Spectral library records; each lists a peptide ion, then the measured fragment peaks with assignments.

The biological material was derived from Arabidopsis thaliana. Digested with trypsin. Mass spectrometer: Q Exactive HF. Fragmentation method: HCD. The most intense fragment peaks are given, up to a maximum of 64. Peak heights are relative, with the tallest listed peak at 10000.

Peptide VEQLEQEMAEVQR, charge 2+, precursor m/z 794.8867
(101.071, 3481) imm(Q)
(102.055, 594) imm(E)
(104.053, 368) imm(M)
(124.385, 346)
(129.066, 483)
(129.102, 1578)
(130.560, 319)
(136.075, 1355)
(137.417, 323)
(147.113, 505)
(169.463, 345)
(173.245, 308)
(175.119, 1982) y1
(186.998, 303)
(197.128, 717)
(198.089, 314)
(199.070, 378)
(201.124, 3557) a2
(214.155, 2079) internal QL-CO
(225.123, 460) internal LE-H2O
(229.118, 4136) b2
(231.115, 381)
(235.106, 331)
(240.097, 1931) internal EQ-H2O
(241.083, 434)
(242.149, 1862) internal QL
(243.133, 734) internal LE
(258.107, 2238) internal EQ
(302.069, 1525)
(302.111, 1113)
(303.178, 3423) y2
(353.183, 573) internal EQL-H2O
(354.167, 515)
(357.177, 10000) b3
(371.192, 1923) internal EQL
(399.188, 441)
(402.246, 3623) y3
(428.261, 388)
(442.265, 556) a4
(470.259, 2615) b4
(531.289, 2864) y4
(599.301, 1287) b5
(602.327, 4536) y5
(611.270, 587)
(617.005, 360)
(654.398, 619)
(671.820, 2673) y11-H2O^2
(678.322, 621)
(733.363, 5601) y6
(862.409, 4805) y7
(869.146, 421)
(901.443, 411)
(973.447, 645) y8-NH3
(990.469, 7715) y8
(1054.144, 360)
(1058.480, 499) b9
(1101.492, 597) y9-H2O
(1119.510, 8809) y9
(1172.584, 450)
(1232.590, 5181) y10
(1343.630, 439) y11-NH3
(1360.646, 694) y11
Estimated confidence: 0.99

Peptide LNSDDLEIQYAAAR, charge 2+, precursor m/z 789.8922
(120.082, 369)
(129.102, 1775)
(136.075, 751) imm(Y)
(175.119, 1882) y1
(183.113, 2646)
(197.129, 469)
(200.139, 706) a2
(201.124, 384) internal DL-CO
(202.082, 782) internal NS
(209.666, 394)
(211.108, 2297) b2-NH3
(213.087, 384)
(215.139, 1814) internal LE-CO
(228.134, 5728) b2
(229.118, 640) internal DL
(243.134, 603) internal LE
(246.156, 1825) y2
(248.160, 498)
(261.156, 336)
(283.135, 402)
(291.166, 642)
(302.074, 1953)
(315.166, 1611) b3
(317.110, 388) internal NSD
(317.194, 2703) y3
(318.093, 1470) internal SDD
(342.085, 442)
(388.230, 3435) y4
(413.168, 857) b4-NH3
(415.110, 468)
(430.191, 656) b4
(432.136, 1564) internal NSDD
(460.241, 1388)
(483.179, 367)
(492.169, 381)
(527.211, 717) b5-H2O
(528.194, 836) b5-NH3
(545.220, 1442) b5
(551.295, 3882) y5
(551.376, 416)
(560.222, 455)
(613.287, 402)
(614.260, 434)
(615.745, 436)
(662.324, 618) y6-NH3
(666.327, 410)
(679.352, 7964) y6
(770.321, 721) b7-NH3
(771.379, 1599)
(780.360, 555)
(781.374, 637) prec-NH3^2
(787.351, 604) b7
(792.437, 8037) y7
(921.480, 10000) y8
(1034.574, 3142)
(1149.590, 3025) y10
(1264.615, 2448) y11
(1308.591, 453)
(1351.645, 7046) y12
(1465.692, 515) y13
Estimated confidence: 0.99

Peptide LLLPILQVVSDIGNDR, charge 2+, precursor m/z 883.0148
(110.072, 841)
(120.081, 1419)
(129.102, 1121)
(136.076, 372)
(147.113, 487)
(175.119, 1926) y1
(183.149, 3460) internal LP-CO
(199.181, 3932) a2
(211.144, 5058) internal LP
(214.118, 826)
(216.098, 1072)
(227.175, 10000) b2
(242.150, 975) internal LQ
(253.092, 373)
(295.239, 343)
(302.088, 2180)
(303.101, 1594)
(324.228, 4036) internal LLP
(340.259, 1504) b3
(341.255, 372)
(361.188, 1058)
(374.138, 2275)
(409.318, 528) a4
(437.312, 2178) b4
(452.287, 2201) internal PILQ
(461.206, 1542) y4
(486.308, 794)
(487.223, 1067)
(522.396, 379)
(550.395, 1685) b5
(551.352, 2252) internal PILQV
(565.372, 514)
(574.292, 2948) y5
(625.251, 687)
(650.423, 826) internal PILQVV
(651.411, 441)
(664.432, 340)
(678.450, 377)
(689.321, 1422) y6
(708.333, 368)
(713.389, 8237) y13^2
(769.929, 2297) y14^2
(776.351, 4619) y7
(777.512, 341)
(836.387, 849)
(864.376, 1673)
(865.395, 496)
(875.421, 6906) y8
(923.417, 1227)
(928.514, 405)
(929.509, 1237)
(974.493, 4263) y9
(975.484, 1054)
(1036.514, 897)
(1085.528, 499) y10-NH3
(1102.545, 5568) y10
(1215.625, 4183) y11
(1280.567, 1022)
(1287.685, 453)
(1294.676, 492)
(1328.698, 371)
(1356.714, 420)
(1425.769, 6673) y13
(1538.871, 724)
Estimated confidence: 0.99

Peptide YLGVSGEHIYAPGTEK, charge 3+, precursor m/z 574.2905
(102.056, 328) imm(E)
(110.072, 1718) imm(H)
(119.049, 378)
(120.081, 1703)
(120.499, 205)
(129.065, 169)
(129.102, 1985) y1-H2O
(130.086, 906) y1-NH3
(136.076, 10000) imm(Y)
(147.113, 1478) y1
(157.097, 248) internal GV
(165.789, 180)
(169.133, 247)
(173.127, 350)
(175.118, 406)
(187.108, 208) internal VS
(196.410, 176)
(200.139, 392)
(201.124, 380)
(215.139, 194)
(231.113, 741)
(240.134, 340)
(249.160, 7739) a2
(258.142, 209) y2-H2O
(272.173, 300)
(276.156, 229) y2
(277.155, 1567) b2
(288.203, 201)
(302.100, 1245)
(334.175, 342) b3
(385.167, 262)
(411.157, 207)
(508.262, 331) y9^2
(513.268, 342) y5-H2O
(524.238, 264)
(531.276, 2361) y5
(567.254, 359)
(601.293, 346) y11^2
(602.315, 897) y6
(644.813, 1398) y12^2
(652.346, 346)
(680.333, 829)
(713.849, 360) y14-H2O^2
(722.858, 4082) y14^2
(765.377, 1439) y7
(779.396, 937) y15^2
(792.428, 292)
(878.463, 447) y8
(914.435, 1033)
(1003.025, 243)
(1015.524, 378) y9
(1263.070, 228)
Estimated confidence: 0.99

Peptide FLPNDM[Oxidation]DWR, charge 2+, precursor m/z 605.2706
(102.055, 432)
(104.623, 190)
(105.484, 256)
(110.941, 184)
(120.072, 288)
(120.081, 7559) imm(F)
(129.102, 356)
(130.086, 210)
(136.076, 296)
(147.113, 495)
(175.072, 258)
(175.118, 1421) y1
(185.164, 1136)
(197.128, 1027)
(201.123, 284)
(209.161, 2485)
(212.102, 1014) internal PN
(214.165, 217)
(215.139, 1643)
(225.123, 362)
(233.165, 10000) a2
(243.134, 392)
(245.078, 322)
(261.159, 1820) b2
(288.204, 1609)
(302.071, 586)
(302.110, 485)
(312.892, 242)
(327.129, 303) internal PND
(361.198, 8662) y2
(434.681, 377)
(443.196, 2583) y7-CH4SO^2
(457.683, 278)
(466.681, 828) y7-NH3^2
(469.191, 320)
(474.267, 994)
(475.196, 9678) y7^2
(476.222, 278) y3
(522.232, 270)
(525.193, 453)
(572.163, 241)
(573.336, 275)
(589.191, 3330) internal PNDM[Oxidation]D
(623.258, 336) y4
(644.372, 293)
(738.288, 1416) y5
(740.145, 261)
(759.391, 855)
(788.332, 966) y6-CH4SO
(852.332, 2454) y6
(885.385, 4919) y7-CH4SO
(888.439, 874)
(949.384, 7671) y7
(1020.477, 345)
Estimated confidence: 0.99